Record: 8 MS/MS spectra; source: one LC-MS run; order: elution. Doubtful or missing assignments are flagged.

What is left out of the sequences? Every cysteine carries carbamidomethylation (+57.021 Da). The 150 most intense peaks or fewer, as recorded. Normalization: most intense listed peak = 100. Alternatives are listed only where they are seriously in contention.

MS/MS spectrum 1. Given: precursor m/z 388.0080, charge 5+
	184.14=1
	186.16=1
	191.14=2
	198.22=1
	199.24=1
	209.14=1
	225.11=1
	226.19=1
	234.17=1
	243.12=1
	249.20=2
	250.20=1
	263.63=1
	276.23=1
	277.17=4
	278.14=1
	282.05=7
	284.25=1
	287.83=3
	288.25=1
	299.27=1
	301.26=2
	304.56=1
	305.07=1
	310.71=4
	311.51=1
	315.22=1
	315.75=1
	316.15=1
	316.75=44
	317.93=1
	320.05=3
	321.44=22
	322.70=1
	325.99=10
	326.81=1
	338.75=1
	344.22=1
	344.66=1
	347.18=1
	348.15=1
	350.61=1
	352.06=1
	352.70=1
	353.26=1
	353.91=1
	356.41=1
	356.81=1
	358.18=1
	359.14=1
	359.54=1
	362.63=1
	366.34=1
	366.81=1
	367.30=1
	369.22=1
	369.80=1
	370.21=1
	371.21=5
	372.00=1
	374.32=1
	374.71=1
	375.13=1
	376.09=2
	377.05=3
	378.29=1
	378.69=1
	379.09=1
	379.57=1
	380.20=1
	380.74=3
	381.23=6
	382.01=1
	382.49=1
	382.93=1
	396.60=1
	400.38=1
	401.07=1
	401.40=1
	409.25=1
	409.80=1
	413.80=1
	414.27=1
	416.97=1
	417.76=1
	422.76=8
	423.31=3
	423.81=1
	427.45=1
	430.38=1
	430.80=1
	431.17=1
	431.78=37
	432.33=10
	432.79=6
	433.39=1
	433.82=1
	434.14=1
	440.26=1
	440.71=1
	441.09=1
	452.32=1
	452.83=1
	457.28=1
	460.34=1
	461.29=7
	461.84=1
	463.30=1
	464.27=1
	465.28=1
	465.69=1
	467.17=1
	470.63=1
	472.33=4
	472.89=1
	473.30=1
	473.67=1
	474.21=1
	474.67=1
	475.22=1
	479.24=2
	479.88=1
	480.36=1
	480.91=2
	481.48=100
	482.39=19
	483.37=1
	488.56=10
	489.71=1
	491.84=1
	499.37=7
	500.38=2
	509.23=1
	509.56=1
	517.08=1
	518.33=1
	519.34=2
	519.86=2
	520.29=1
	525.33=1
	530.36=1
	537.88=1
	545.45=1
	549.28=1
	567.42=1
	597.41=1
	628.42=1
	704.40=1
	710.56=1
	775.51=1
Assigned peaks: 249.20 (b2-NH3), 325.99 (b9+++), 381.23 (b3), 422.76 (b8-H2O++), 431.78 (b8++), 461.29 (b4-NH3), 481.48 (y7++), 488.56 (b9++)
Best hit: KHDPPLSSIPCLH[+15.9949]YKK
Conf.: 30%

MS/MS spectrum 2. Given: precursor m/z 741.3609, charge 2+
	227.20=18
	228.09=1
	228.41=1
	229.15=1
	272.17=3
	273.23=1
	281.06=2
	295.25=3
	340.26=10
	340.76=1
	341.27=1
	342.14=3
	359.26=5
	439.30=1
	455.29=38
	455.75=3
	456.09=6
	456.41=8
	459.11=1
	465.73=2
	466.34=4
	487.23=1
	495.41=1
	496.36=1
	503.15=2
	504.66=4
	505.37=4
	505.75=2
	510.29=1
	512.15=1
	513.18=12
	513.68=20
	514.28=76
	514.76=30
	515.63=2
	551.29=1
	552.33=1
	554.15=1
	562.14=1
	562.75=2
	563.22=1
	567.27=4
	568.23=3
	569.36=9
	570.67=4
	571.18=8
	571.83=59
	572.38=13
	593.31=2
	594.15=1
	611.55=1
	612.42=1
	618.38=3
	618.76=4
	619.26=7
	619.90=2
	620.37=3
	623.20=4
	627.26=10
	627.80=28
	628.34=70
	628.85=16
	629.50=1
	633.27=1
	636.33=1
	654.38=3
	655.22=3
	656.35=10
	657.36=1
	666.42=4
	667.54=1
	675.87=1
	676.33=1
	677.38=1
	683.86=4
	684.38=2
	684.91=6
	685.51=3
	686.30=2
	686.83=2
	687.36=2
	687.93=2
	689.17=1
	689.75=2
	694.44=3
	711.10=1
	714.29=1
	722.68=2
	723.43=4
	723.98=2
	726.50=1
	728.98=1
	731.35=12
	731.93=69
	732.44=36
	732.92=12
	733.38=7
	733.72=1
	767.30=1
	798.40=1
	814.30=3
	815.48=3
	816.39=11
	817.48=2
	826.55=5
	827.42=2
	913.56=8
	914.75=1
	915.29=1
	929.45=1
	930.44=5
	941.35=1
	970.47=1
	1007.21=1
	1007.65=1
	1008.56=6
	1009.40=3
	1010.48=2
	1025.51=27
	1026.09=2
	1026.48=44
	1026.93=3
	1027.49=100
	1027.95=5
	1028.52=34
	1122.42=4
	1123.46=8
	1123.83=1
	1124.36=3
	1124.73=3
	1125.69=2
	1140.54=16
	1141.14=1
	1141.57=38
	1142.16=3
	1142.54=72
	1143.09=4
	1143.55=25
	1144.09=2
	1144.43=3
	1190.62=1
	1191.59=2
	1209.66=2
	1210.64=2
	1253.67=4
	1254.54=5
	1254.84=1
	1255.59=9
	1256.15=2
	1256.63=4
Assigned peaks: 227.20 (b2), 272.17 (y2), 340.26 (b3), 359.26 (y3), 455.29 (b4), 514.28 (y9++), 569.36 (y5), 571.83 (y10++), 628.34 (y11++), 656.35 (y6), 657.36 (y6 M+1), 666.42 (b6), 667.54 (b6 M+1), 684.91 (y12++), 731.93 (p-H2O++), 816.39 (y7), 817.48 (y7 M+1), 826.55 (b7), 827.42 (b7 M+1), 913.56 (b8), 914.75 (b8 M+1), 930.44 (y8), 1027.49 (y9), 1142.54 (y10), 1255.59 (y11)
Best hit: LLIDPNCSGH[+15.9949]SPR
Conf.: 75%

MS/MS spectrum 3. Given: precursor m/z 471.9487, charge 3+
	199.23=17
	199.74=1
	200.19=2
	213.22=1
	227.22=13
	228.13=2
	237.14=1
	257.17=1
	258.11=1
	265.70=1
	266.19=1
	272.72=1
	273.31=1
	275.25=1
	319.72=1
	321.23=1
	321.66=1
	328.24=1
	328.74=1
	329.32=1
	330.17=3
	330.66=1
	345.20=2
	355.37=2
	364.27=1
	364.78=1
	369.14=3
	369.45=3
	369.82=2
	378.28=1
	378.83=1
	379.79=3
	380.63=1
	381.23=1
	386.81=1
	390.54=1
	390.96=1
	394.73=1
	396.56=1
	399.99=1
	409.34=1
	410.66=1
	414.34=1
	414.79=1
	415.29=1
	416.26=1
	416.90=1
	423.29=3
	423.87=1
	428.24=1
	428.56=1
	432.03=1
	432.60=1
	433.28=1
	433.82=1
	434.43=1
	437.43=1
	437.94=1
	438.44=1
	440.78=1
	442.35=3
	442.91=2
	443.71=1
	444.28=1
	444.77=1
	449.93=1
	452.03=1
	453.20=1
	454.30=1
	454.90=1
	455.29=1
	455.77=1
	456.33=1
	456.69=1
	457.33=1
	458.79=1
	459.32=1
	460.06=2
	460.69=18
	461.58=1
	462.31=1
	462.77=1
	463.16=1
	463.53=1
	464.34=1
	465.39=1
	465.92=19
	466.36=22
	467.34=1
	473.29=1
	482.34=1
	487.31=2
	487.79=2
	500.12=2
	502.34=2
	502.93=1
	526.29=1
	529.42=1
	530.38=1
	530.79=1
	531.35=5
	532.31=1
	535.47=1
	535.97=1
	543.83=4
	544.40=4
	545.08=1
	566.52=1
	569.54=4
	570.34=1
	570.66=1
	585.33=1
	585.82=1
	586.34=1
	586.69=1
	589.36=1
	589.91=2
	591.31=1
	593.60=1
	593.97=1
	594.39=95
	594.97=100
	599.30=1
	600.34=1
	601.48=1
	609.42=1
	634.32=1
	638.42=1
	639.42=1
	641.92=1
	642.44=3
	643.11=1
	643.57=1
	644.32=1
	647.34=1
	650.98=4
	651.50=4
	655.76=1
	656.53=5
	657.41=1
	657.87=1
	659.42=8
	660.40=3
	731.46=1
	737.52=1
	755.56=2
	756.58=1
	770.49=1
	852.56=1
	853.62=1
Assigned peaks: no assignments
Best hit: unknown

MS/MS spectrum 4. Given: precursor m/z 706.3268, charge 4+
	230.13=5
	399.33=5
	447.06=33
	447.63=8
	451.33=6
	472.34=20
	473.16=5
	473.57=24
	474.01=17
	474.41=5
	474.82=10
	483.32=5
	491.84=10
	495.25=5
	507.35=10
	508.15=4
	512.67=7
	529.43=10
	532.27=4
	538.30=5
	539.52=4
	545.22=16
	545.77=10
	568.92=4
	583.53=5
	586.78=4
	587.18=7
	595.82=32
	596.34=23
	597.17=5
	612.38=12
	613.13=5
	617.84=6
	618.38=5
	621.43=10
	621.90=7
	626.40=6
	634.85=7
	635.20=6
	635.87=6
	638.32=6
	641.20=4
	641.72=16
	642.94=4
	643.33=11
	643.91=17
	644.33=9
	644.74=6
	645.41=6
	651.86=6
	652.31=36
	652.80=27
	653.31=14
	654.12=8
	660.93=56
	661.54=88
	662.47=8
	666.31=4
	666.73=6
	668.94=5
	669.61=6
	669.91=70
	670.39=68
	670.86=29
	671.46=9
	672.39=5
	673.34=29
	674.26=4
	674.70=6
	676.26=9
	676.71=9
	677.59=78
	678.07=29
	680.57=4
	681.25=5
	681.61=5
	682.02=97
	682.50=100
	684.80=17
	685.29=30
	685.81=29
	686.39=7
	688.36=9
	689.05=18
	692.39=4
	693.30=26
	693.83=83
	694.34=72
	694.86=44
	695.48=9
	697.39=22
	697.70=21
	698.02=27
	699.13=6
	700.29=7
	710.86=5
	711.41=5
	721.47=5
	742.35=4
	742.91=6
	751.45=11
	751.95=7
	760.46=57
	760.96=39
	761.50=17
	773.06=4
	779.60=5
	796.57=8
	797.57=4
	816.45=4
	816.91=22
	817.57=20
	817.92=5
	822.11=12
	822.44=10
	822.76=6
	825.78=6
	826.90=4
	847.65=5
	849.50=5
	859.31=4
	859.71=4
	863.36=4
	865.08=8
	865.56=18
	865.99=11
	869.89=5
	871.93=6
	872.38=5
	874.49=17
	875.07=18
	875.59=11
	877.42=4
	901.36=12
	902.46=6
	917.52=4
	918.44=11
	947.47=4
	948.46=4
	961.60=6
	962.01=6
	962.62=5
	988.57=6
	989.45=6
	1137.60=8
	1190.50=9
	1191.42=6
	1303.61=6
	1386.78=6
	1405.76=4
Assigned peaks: no assignments
Best hit: not identified

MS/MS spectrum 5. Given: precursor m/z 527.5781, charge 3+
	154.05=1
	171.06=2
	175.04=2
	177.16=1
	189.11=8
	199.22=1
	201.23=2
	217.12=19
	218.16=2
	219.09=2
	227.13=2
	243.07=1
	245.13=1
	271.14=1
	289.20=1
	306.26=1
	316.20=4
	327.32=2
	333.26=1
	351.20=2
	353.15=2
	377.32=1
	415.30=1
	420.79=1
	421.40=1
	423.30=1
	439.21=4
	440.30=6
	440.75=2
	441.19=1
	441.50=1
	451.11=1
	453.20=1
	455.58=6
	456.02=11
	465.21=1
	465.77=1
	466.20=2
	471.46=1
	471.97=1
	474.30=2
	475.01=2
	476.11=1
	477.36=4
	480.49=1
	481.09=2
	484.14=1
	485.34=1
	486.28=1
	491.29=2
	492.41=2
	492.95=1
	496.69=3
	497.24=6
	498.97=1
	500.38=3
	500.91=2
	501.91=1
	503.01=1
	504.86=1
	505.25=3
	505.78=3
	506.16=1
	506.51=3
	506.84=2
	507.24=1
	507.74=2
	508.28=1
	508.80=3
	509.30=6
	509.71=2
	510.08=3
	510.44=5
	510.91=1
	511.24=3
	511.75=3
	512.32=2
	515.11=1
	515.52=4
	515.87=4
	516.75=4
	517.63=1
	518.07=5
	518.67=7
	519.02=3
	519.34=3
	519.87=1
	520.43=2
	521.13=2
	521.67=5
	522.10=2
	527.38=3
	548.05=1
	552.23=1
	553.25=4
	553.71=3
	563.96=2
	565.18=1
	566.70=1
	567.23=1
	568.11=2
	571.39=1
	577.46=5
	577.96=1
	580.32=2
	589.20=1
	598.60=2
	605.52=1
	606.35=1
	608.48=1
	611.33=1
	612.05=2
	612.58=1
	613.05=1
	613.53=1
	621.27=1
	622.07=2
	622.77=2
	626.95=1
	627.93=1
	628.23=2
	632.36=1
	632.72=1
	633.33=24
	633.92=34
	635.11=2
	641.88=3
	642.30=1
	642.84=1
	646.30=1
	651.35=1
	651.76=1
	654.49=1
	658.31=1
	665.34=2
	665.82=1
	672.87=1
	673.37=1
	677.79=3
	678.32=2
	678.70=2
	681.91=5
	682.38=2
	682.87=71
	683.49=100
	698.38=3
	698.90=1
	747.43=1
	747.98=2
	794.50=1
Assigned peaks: 189.11 (a2), 217.12 (b2), 316.20 (b3), 456.02 (y10+++), 633.33 (y9++), 682.87 (y10++)
Best hit: SEVCILHEYM[+15.9949]QR
Conf.: 60%
Also possible: SEVCILH[+15.9949]EYMQR (confidence 15%)
The doubt is over which residue is modified.

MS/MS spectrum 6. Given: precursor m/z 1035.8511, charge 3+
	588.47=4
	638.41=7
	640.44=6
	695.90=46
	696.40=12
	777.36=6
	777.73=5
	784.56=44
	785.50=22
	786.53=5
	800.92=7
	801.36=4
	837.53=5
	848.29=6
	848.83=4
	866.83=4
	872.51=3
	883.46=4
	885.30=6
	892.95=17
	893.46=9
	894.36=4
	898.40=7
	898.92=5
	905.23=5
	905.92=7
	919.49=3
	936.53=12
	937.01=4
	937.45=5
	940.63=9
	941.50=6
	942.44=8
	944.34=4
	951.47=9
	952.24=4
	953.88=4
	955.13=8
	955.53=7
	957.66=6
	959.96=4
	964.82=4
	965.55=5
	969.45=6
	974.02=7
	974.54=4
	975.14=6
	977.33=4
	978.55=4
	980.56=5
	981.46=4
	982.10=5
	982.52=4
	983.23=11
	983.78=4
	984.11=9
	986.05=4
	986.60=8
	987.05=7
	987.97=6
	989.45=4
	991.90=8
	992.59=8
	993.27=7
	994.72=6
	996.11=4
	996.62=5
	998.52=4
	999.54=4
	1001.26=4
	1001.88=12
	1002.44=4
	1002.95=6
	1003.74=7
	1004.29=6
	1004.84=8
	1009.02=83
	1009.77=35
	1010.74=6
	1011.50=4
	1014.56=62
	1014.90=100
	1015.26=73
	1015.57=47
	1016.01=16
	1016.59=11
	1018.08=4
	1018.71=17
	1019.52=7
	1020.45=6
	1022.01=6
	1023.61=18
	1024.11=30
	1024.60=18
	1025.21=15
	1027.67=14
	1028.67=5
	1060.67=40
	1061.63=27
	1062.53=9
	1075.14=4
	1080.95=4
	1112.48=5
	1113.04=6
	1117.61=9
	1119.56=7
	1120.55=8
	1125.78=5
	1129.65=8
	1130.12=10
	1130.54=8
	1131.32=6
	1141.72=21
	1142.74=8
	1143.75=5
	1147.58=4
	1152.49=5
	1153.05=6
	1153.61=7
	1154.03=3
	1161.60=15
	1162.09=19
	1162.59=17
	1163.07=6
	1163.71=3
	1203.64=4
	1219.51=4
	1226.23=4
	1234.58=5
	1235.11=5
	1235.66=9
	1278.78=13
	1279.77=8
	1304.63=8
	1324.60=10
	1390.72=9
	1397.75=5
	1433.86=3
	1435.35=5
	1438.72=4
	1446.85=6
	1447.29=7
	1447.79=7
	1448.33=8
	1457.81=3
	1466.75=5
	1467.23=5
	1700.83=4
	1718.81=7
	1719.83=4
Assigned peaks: no assignments
Best hit: no reliable match

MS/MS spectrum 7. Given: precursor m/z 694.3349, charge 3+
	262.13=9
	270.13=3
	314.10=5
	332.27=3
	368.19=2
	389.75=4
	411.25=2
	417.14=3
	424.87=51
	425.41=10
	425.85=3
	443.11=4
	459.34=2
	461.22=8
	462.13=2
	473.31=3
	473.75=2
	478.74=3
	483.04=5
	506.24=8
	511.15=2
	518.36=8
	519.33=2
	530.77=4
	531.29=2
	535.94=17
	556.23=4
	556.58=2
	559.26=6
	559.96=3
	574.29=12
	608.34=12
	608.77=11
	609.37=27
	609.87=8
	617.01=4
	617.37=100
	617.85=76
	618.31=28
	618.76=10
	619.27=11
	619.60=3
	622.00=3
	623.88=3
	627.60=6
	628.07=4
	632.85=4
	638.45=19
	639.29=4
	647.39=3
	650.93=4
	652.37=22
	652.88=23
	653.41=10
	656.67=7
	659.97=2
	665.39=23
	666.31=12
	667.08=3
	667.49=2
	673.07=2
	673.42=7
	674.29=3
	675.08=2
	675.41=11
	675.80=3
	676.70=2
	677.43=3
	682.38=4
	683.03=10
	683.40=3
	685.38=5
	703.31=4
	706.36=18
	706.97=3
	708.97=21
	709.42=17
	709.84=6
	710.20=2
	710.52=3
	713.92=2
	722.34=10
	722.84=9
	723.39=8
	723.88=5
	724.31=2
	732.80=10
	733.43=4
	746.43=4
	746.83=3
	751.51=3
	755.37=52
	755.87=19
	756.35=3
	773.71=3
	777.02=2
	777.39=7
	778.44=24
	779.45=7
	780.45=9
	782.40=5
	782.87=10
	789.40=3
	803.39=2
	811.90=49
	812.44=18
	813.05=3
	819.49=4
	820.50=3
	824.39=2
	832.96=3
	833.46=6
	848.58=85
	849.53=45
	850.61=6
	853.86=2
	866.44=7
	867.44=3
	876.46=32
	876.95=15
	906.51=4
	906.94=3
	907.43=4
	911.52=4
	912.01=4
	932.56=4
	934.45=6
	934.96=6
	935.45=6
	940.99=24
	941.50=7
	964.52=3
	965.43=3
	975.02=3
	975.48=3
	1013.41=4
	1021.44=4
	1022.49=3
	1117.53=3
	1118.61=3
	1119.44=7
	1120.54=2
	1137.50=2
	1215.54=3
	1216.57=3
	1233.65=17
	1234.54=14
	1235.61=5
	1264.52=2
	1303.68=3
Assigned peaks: 270.13 (y2), 424.87 (b8++), 518.36 (y4), 519.33 (y4 M+1), 608.34 (y10-H2O++), 617.37 (y10++), 638.45 (b6), 639.29 (b6 M+1), 647.39 (y5-H2O), 652.37 (b12++), 665.39 (y5), 666.31 (y5 M+1), 675.41 (y17+++), 708.97 (b13++), 722.34 (y12++), 778.44 (y6), 779.45 (y6 M+1), 782.87 (b14++), 848.58 (b8), 849.53 (b8 M+1), 964.52 (y7), 1233.65 (y10), 1234.54 (y10 M+1), 1303.68 (b12)
Best hit: GRPPTEPLPDGWIM[+15.9949]TFHN
Conf.: 99%

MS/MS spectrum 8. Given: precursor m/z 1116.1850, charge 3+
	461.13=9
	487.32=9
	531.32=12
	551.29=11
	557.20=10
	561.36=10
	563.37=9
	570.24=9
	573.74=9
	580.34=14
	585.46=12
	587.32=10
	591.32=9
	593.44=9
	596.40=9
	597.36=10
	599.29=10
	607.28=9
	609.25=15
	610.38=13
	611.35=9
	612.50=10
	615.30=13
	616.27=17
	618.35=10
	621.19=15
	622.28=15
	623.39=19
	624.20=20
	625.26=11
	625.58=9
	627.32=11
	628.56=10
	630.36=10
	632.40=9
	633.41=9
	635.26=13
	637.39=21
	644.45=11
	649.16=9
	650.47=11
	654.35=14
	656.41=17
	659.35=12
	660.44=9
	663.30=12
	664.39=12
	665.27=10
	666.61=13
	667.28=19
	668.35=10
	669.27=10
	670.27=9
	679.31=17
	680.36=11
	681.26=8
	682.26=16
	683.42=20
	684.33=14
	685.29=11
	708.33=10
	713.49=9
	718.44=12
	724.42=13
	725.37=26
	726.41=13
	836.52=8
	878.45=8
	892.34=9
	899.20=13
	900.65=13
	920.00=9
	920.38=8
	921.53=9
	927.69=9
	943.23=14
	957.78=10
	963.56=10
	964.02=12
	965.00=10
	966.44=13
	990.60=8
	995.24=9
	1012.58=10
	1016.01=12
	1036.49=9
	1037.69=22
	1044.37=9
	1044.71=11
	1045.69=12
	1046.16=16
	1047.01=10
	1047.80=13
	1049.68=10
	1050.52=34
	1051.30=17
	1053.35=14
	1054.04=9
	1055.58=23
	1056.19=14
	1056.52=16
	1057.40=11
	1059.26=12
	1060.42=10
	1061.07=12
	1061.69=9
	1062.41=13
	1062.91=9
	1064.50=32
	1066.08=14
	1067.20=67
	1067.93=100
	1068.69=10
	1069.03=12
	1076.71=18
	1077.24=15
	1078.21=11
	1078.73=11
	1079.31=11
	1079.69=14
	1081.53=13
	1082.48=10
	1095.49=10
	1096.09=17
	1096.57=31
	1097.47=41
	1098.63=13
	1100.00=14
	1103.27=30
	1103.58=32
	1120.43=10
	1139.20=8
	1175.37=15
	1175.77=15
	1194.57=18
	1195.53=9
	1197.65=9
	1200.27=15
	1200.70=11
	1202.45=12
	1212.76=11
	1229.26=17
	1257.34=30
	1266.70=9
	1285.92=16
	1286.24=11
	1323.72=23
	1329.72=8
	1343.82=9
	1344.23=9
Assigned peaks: 580.34 (y6), 708.33 (y8), 718.44 (b6), 966.44 (y10), 1012.58 (b17++), 1064.50 (y11-NH3), 1067.93 (b18-H2O++), 1077.24 (b18++), 1081.53 (y11), 1082.48 (y11 M+1), 1194.57 (y12), 1195.53 (y12 M+1), 1323.72 (y13)
Best hit: RVEYAVLDELEDFTDN[+0.9840]LELDEEGAGGFTAK
Conf.: 60%

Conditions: Sample: Homo sapiens. The enzyme used for digestion was trypsin. Acquired on Orbitrap Fusion with CID. Fragment masses are of low resolution, good to about 0.5 m/z.